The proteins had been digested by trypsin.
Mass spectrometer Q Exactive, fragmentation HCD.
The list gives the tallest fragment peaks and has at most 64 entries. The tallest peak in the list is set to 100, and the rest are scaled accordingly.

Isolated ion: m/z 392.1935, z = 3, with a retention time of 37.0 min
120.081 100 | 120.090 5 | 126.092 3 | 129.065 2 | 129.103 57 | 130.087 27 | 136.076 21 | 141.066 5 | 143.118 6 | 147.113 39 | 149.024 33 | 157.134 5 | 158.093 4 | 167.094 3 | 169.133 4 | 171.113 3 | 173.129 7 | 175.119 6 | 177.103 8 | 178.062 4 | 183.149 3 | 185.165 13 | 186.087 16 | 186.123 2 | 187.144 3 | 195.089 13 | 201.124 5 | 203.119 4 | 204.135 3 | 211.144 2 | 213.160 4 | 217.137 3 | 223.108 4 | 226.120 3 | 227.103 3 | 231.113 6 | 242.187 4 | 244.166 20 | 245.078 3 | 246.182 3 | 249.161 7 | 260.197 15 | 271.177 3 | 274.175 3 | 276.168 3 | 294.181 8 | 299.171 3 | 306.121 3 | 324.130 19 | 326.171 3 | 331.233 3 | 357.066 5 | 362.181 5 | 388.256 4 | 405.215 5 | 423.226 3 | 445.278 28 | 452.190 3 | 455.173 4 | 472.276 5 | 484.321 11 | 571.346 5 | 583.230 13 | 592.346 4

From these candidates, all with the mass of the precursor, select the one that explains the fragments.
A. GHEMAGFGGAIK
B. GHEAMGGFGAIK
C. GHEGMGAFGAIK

The answer is A, GHEMAGFGGAIK. Matched ions (b and y): 10 for A, 8 for B and 6 for C.

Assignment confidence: 0.99
Annotated peaks:
- 120.081: F immonium
- 129.065: internal AG
- 129.103: y(1)-H2O
- 130.087: y(1)-NH3
- 147.113: y(1)
- 167.094: a(2)
- 186.087: internal GGA
- 195.089: b(2)
- 242.187: y(2)-H2O
- 260.197: y(2)
- 299.171: internal GGAI
- 306.121: b(3)-H2O
- 324.130: b(3)
- 331.233: y(3)
- 388.256: y(4)
- 445.278: y(5)
- 455.173: b(4)
- 583.230: b(6)
- 592.346: y(6)